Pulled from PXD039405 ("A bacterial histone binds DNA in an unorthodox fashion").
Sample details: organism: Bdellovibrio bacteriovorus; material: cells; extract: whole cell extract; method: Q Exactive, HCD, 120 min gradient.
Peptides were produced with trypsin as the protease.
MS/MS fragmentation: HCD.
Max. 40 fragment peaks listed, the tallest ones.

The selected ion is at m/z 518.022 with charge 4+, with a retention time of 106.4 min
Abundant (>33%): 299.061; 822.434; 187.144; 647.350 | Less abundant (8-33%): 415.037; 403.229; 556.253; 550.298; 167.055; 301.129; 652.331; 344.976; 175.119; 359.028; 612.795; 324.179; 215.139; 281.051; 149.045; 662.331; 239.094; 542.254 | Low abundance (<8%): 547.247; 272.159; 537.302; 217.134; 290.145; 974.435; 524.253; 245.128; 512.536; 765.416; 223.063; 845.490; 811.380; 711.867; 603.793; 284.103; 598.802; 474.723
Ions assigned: y1 175.119, y2 290.145, y3 403.229, y4 550.298, y5 647.350, y5^2 324.179, y7 845.490, b2 301.129, b9 974.435, b10^2 556.253, b11^2 612.795, b12^2 662.331, b13^2 711.867, b10-H2O^2 547.247, b11-H2O^2 603.793
Assignment: YHTTM(ox)GPGLHIVVPFIDR - secure, 99%
Mods: oxidation on M5
Matched intensity: 35%
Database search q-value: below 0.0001
Source protein: Putative membrane protein with protease subunit (Bd2675, Q6MJU3)
Location: 42-59
Stretches of unproven order: Y1-H2, T3-L9
Another precursor seems to contribute: TLGLDGFSVK/2 at m/z 518.79, with b2 215.139, b3 272.159, y5 537.302, y6 652.331, y7 765.416, y8 822.434